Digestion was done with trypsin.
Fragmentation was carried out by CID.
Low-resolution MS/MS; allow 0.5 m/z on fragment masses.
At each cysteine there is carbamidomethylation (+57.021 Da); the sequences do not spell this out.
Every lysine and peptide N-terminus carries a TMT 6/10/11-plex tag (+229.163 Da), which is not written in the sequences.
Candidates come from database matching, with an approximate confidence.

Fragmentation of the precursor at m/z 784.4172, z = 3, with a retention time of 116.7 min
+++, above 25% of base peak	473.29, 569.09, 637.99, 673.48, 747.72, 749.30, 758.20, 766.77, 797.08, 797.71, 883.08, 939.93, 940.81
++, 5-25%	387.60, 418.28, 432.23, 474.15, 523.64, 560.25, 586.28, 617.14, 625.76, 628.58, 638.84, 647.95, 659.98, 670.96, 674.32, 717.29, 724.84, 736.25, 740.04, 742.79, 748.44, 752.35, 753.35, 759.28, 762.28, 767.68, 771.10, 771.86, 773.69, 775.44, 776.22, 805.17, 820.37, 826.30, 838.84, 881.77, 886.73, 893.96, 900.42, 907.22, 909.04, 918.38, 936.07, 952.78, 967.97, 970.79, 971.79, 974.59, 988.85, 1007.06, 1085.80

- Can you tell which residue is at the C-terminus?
  That is lysine (K).

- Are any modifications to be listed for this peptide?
  No modification to report.

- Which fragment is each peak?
  473.29 y2 | 758.20 y5 | 797.71 b12²⁺ | 939.93 b15²⁺ | 724.84 y11²⁺ | 759.28 y5 M+1 | 974.59 b7 | 970.79 y7 | 418.28 b2 | 971.79 y7 M+1 | 586.28 y3 | 474.15 y2 M+1

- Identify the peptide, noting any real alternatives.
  {"STLEENAYEDIVGDLPK": "99%"}

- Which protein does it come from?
  DENN domain-containing protein 2B (DENND2B, P78524), residues 481 to 497.